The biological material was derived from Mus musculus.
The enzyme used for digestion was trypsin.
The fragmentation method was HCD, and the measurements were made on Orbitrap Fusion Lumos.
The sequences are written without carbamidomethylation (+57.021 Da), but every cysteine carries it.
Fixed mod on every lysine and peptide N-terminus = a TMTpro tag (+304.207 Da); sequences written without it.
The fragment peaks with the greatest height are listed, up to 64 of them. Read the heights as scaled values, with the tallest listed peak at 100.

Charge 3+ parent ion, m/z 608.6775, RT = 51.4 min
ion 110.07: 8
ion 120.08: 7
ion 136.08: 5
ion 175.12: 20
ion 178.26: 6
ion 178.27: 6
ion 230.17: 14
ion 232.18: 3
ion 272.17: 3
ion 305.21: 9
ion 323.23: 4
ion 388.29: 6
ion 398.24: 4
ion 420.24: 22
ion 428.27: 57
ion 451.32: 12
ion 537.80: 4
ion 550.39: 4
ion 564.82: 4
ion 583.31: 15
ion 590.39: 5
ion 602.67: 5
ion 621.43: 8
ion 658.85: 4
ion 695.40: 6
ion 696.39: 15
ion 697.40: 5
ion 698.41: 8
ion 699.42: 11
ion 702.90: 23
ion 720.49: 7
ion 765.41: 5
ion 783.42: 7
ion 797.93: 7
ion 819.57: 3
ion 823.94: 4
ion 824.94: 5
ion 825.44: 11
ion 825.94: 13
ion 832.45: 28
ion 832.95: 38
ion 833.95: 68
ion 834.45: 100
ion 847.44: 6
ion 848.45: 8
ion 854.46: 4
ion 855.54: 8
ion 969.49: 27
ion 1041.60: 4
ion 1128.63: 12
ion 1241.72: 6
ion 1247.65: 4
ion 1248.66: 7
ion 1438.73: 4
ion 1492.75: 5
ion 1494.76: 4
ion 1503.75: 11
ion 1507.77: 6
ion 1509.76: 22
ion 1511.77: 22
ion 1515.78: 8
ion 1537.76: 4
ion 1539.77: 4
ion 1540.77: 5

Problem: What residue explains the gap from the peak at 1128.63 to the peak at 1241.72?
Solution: A difference of 113.09 is observed; it matches leucine or isoleucine (L/I), residue mass 113.08.

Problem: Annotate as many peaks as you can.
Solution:
ion	m/z
y1	175.12
y4	855.54
y4++	428.27
y6	1041.60
y7	1128.63
y7++	564.82
y8	1241.72
y9++	702.90
b1	420.24
b2	583.31
b3	696.39
b4	783.42
b5	854.46
b6	969.49
y2-NH3	590.39
b4-H2O	765.41
parent-H2O+++	602.67
Imm-F	120.08
Imm-Y	136.08
intact tag	305.21

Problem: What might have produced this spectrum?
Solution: DYLSADTFKR
Match probability: 0.99
Could also be: none close

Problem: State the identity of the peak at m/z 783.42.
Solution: The ion b4 accounts for m/z 783.42: the first 4 residues (DYLS), charge 1+.

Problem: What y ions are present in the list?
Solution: y1, y4, y6, y7, y8 and y9.